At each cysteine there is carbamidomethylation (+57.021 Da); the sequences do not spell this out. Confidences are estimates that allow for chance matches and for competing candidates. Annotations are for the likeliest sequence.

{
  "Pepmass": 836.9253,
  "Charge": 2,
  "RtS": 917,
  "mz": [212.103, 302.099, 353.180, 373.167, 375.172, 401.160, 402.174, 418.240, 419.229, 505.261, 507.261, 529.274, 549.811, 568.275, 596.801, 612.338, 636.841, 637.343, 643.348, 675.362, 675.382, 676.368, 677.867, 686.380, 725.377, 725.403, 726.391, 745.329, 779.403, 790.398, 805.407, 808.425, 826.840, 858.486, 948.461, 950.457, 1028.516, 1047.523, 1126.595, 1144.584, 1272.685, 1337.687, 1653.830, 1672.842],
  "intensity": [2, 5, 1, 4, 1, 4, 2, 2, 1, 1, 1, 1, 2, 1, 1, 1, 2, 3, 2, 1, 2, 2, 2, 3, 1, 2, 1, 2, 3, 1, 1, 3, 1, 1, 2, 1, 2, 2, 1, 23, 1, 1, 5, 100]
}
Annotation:
  505.261 y5
  675.362 y7 +GI
  790.398 y8 +D
  948.461 y10 +GT
  1047.523 y11 +V
  1144.584 y12 +P
  1272.685 y13 +K
  636.841 y13^2
  686.380 y14^2 +V
  779.403 y16^2 +AD
  302.099 b3 +DAD
  401.160 b4 +V
  725.377 b7 +KPV
  1126.595 y12-H2O
  677.867 y14-NH3^2
  1672.842 p
  637.343 y13^2 M+1
Likeliest peptide: DADVKPVGTDGISVDGK (near certain, 99%)
PTMs: none
Molecular formula: C70H117N19O28
Share of listed intensity explained: 77%
Bonds covered: 9 of 16
Observed mass: 1671.836 Da
Specificity: one end was not made by the enzyme
Stretches of unproven order: A2-D3, G8-T9, G11-I12, S13-K17

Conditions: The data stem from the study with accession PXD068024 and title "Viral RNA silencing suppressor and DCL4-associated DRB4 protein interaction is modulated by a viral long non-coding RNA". The sample originates from Nicotiana benthamiana. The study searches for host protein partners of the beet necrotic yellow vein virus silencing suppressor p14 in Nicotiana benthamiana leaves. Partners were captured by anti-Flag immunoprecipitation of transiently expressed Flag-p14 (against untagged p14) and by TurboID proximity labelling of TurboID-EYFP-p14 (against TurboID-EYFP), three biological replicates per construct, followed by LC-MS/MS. Recorded for this sample: material: leaf; treatment: TurboID-EYFP-p14 (bait); extract: streptavidin enrichment of biotinylated proteins; dose: 200 µM biotin; time: 40 h post-infiltration plus 6 h biotin; method: timsTOF Pro 2, DDA. enzyme=trypsin.